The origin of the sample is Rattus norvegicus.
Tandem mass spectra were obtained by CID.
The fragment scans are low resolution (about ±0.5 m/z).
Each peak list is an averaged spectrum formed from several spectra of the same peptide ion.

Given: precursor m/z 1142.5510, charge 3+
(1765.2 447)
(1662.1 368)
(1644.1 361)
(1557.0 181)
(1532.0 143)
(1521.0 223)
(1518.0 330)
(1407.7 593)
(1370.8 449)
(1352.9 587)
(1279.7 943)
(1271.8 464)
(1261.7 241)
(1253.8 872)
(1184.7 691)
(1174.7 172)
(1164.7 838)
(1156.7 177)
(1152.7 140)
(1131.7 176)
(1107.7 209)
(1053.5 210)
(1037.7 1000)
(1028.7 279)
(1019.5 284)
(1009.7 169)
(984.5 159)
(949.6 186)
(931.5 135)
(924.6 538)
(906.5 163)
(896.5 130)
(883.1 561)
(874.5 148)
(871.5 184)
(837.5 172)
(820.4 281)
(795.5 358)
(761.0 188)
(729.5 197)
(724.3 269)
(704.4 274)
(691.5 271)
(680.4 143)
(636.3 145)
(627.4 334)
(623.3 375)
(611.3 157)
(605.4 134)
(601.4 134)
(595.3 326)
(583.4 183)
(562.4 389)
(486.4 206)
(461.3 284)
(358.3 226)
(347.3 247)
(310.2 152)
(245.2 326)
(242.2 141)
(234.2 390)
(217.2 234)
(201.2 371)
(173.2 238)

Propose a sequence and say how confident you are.
TVIGDHGDELFSVFGSPFLKDGASEEETNLSK
Confidence: firm, 99%

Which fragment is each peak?
234.2: y2, 347.3: y3, 461.3: y4, 562.4: y5, 691.5: y6, 820.4: y7, 949.6: y8, 1107.7: y10, 1164.7: y11, 1279.7: y12, 1407.7: y13, 704.4: y13++, 1521.0: y14, 761.0: y14++, 1765.2: y16, 883.1: y16++, 1028.7: y19++, 201.2: b2, 486.4: b5, 623.3: b6, 680.4: b7, 795.5: b8, 924.6: b9, 1037.7: b10, 1184.7: b11, 1271.8: b12, 636.3: b12++, 1370.8: b13, 1518.0: b14, 1662.1: b16, 1131.7: b21++, 217.2: y2-NH3, 931.5: y8-H2O, 1261.7: y12-H2O, 605.4: b6-H2O, 906.5: b9-H2O, 1253.8: b12-H2O, 173.2: a2, 896.5: a9, 1009.7: a10, 1156.7: a11, 1557.0: y29++ or b15-H2O

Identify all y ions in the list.
y2, y3, y4, y5, y6, y7, y8, y10, y11, y12, y13, y14, y16 and y19.

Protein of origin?
Carboxylesterase 1D (Ces1d, P16303), residues 461 to 492.

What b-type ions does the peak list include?
b2, b5, b6, b7, b8, b9, b10, b11, b12, b13, b14, b16 and b21.